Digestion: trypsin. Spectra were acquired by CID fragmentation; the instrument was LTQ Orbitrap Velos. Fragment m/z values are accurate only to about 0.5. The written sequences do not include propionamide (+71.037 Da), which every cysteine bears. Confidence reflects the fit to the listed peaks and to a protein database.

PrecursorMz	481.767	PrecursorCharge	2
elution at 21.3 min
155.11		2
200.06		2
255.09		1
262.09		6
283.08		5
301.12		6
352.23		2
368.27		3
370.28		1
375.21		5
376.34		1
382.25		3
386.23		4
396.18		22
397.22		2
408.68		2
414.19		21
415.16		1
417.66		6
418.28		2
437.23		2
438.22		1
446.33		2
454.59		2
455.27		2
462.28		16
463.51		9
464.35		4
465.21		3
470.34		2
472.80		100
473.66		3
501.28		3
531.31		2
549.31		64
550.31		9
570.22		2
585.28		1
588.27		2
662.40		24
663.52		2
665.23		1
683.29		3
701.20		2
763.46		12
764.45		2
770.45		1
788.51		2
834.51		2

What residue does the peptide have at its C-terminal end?
Arginine, R.

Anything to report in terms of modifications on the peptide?
No, none.

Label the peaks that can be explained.
262.09 is y(2), 375.21 is y(3), 462.28 is y(4), 549.31 is y(5), 662.40 is y(6), 763.46 is y(7), 382.25 is y(7)++, 417.66 is y(8)++, 200.06 is b(3), 301.12 is b(4), 414.19 is b(5), 501.28 is b(6), 283.08 is b(4)-H2O, 396.18 is b(5)-H2O, 570.22 is b(7)-H2O, 683.29 is b(8)-H2O, 386.23 is a(5), 472.80 is p-H2O++, 376.34 is y(3) M+1, 415.16 is b(5) M+1, 550.31 is y(5) M+1, 663.52 is y(6) M+1, 764.45 is y(7) M+1

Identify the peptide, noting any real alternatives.
AGATISSISR (prob. 99%)

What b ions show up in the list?
b3, b4, b5 and b6.

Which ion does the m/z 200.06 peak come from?
The peak at m/z 200.06 is b(3): the first 3 residues (AGA), charge 1+.